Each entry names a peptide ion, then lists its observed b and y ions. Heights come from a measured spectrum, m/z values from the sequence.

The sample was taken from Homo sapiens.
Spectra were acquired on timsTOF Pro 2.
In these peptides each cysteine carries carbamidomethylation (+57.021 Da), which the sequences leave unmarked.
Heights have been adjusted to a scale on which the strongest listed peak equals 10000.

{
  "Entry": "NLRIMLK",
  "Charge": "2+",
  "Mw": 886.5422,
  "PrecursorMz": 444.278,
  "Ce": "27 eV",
  "m_z": [260.197,384.235,391.237,497.319,504.321,628.360,660.423,741.444,773.507],
  "RelativeIntensity": [620,4714,737,4255,540,10000,3298,6899,942],
  "label": ["y2","b3","y3","b4","y4","b5","y5","b6","y6"]
}

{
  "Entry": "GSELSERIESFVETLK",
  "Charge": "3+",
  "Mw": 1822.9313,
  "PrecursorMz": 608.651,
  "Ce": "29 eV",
  "m_z": [274.103,361.245,387.187,436.727,476.753,490.287,501.249,589.356,611.346,618.299,675.867,719.383,736.424,759.363,775.925,823.456,839.420,840.446,872.447,883.962,952.499,1001.490,1235.590,1334.659],
  "RelativeIntensity": [2281,2416,4094,1744,2214,5068,1779,4766,3523,6177,3523,10000,6206,302,6812,4497,1946,4563,2416,2986,3323,1544,2450,1276],
  "label": ["b3","y3","b4","b8^2","y8^2","y4","b9^2","y5","y10^2","b11^2","y11^2","y12^2","y6","b7","y13^2","y7","b15^2","y14^2","b8","y15^2","y8","b9","b11","b12"]
}

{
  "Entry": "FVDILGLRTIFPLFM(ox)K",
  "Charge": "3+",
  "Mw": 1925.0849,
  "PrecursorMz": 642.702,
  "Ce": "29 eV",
  "m_z": [247.144,362.171,441.217,457.777,475.255,554.301,588.339,638.377,651.353,669.884,726.426,782.968,798.422,840.481,890.016,890.497,911.506,914.546,1012.554,1015.594],
  "RelativeIntensity": [4563,5293,3640,4224,4126,6846,4028,1068,3787,10000,7280,4661,4126,8643,5293,4465,3979,1456,1407,4126],
  "label": ["b2","b3","y3","b8^2","b4","y4","b5","b11^2","y5","y11^2","y12^2","y13^2","y6","y14^2","y15^2","b15^2","y7","b8","y8","b9"]
}

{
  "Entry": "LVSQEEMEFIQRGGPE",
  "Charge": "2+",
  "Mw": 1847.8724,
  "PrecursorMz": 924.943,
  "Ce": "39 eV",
  "m_z": [213.160,245.113,300.192,302.135,359.156,515.257,557.293,643.316,686.336,756.400,817.376,903.468,946.419,1032.511,1093.487,1163.551,1206.571,1292.594,1334.630,1421.637,1490.731,1547.752,1604.774],
  "RelativeIntensity": [2617,9360,5293,2791,6514,6455,5933,10000,3430,5176,3430,6279,3721,5464,2791,2908,1860,2267,4651,5581,2908,3604,1105],
  "label": ["b2","y2","b3","y3","y4","y5","b5","y6","b6","y7","b7","y8","b8","y9","b9","y10","b10","y11","b11","y12","b12","b13","b14"]
}

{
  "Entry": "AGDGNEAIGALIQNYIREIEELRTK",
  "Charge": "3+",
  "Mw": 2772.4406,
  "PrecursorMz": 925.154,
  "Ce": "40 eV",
  "m_z": [415.157,615.237,728.321,775.431,902.999,943.474,959.541,969.464,1017.557,1023.571,1080.113,1115.631,1180.153],
  "RelativeIntensity": [4375,10000,5811,4751,5498,8374,6499,2937,4438,6938,7002,3250,6250],
  "label": ["b5","b7","b8","y6","y14^2","b18^2","y15^2","b11","y8","y17^2","y18^2","y19^2","y20^2"]
}

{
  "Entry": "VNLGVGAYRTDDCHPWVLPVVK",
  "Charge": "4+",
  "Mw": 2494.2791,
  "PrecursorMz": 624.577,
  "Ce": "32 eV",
  "m_z": [214.119,246.181,327.203,442.302,469.297,483.293,537.827,555.386,617.842,654.455,675.355,840.534,921.423,937.587,1074.646,1076.026,1085.049,1125.560],
  "RelativeIntensity": [5669,8999,6201,5269,7998,4333,10000,4600,6333,6934,7798,5200,4934,3601,4333,5132,6665,5269],
  "label": ["b2","y2","b3","y4","y8^2","b5","y9^2","y5","y10^2","y6","y11^2","y7","b16^2","y8","y9","b19^2","y19^2","b20^2"]
}